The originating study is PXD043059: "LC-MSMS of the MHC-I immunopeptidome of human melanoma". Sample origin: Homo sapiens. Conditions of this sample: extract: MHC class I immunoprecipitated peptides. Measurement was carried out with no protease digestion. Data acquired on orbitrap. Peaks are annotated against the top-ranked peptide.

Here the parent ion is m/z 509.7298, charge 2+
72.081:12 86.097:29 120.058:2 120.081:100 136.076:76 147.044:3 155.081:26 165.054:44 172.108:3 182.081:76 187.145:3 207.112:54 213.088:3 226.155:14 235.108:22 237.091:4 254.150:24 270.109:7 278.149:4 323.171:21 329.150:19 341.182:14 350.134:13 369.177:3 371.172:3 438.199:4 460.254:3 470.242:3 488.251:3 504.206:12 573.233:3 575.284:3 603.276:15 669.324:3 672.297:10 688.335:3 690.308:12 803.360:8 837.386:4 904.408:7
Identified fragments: 182.081: y(1) +Y, 329.150: y(2) +F, 669.324: y(6), 235.108: b(2) +YA, 350.134: b(3) +D, 504.206: b(5) +PG, 603.276: b(6) +V, 690.308: b(7) +S, 672.297: b(7)-H2O, 207.112: a(2), 575.284: a(6), 155.081: int. PG, 213.088: int. DP, 254.150: int. PGV, 270.109: int. DPG, 341.182: int. PGVS, 369.177: int. DPGV, 488.251: int. PGVSF, 72.081: imm V, 120.081: imm F, 136.076: imm Y
Assignment: YADPGVSFY
How sure: 99%
Alternative assignments: -
Modifications: none
Calculated monoisotopic mass: 1017.4444 Da
Mass error: +0.7 ppm
Explained intensity: 75%
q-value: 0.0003
From protein: Maturin (MTURN, Q8N3F0)
Neutral mass: 1017.445 Da
Residues whose order the peaks leave open: Y1-A2, P4-G5